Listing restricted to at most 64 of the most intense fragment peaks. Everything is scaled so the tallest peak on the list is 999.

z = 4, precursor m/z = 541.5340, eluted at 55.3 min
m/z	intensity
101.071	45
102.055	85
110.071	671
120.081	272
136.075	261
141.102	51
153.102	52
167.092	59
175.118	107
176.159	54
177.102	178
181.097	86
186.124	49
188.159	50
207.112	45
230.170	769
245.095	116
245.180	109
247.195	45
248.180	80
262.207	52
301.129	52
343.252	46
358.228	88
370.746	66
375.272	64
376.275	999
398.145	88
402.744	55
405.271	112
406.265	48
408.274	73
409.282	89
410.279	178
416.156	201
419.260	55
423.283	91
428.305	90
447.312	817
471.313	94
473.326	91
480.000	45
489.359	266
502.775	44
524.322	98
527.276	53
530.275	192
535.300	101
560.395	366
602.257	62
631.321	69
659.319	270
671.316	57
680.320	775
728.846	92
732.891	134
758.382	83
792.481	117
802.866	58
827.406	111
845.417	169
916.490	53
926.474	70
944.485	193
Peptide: (+229.16)-QGDEVSVHYDPM(+15.99)IAK(+229.16) [99%]
Mods: a TMT 6/10/11-plex tag on the N-terminus, oxidation on M12 and a TMT 6/10/11-plex tag on K15; Molecular formula: C89[13C]8H153N21[15N]2O30S; Calculated monoisotopic mass: 2162.1084 Da; Error: -0.7 ppm; Cleavages seen: 11 of 14; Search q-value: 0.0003; Taxon: Mus musculus
Peak identities: 101.071 imm(Q), 102.055 imm(E), 110.071 imm(H), 136.075 imm(Y), 230.170 whole tag, 245.095 int(PM(+15.99)), 301.129 int(HY), 358.228 b1, 370.746 y5-CH4SO²⁺, 376.275 y1, 402.744 y5²⁺, 416.156 int(HYD), 447.312 y2, 530.275 b3, 560.395 y3, 631.321 a4, 659.319 b4, 671.316 b10-H2O²⁺, 680.320 b10²⁺, 728.846 b11²⁺, 758.382 b5, 827.406 b6-H2O, 845.417 b6, 916.490 a7, 926.474 b7-H2O, 944.485 b7

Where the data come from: The biological material was derived from Mus musculus. Sample details: material: CD4+ T cell blasts; extract: streptavidin affinity purification; mixed: p110δ-AviTag vs control pull-down, unstimulated vs TCR-stimulated. Proteolytic enzyme: trypsin. Spectra were acquired by HCD fragmentation; the instrument was Q Exactive Plus.